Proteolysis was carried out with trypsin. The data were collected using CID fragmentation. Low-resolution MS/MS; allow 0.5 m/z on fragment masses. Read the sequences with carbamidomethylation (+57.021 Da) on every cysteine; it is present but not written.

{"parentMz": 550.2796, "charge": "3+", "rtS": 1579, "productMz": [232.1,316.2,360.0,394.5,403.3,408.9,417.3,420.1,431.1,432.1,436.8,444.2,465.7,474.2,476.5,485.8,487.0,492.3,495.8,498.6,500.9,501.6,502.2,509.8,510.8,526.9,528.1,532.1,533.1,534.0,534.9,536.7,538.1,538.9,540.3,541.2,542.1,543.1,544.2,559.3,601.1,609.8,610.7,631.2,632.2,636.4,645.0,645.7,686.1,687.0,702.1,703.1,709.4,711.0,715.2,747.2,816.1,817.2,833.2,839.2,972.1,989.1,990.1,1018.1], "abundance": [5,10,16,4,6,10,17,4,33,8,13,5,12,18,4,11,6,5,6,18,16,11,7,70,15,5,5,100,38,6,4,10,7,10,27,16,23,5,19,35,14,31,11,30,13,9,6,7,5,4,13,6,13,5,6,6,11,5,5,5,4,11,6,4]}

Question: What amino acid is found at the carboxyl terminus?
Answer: It is arginine (R).

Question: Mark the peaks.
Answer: {"y2": 232.1, "y3": 360.0, "y4": 431.1, "y5": 532.1, "y6": 631.2, "y6++": 316.2, "y7": 702.1, "y8++": 408.9, "b6": 686.1, "b7": 833.2, "b7++": 417.3, "b8++": 474.2, "b9++": 509.8, "b10++": 559.3, "b11++": 609.8, "b13++": 709.4, "b12-H2O++": 636.4, "b11-NH3++ or b11-H2O++": 601.1, "y8 or b7-NH3": 816.1, "prec-H2O+++": 544.2, "y4 isotope": 432.1, "y5 isotope": 533.1, "y6 isotope": 632.2}

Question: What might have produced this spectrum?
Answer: KPM(ox)ANQFNAVTAQGR
P(correct): 0.99

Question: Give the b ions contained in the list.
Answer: b6, b7, b8, b9, b10, b11 and b13.

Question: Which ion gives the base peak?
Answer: Peak m/z 532.1 -> y5: the last 5 residues (TAQGR), charge 1+.

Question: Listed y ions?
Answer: y2, y3, y4, y5, y6, y7 and y8.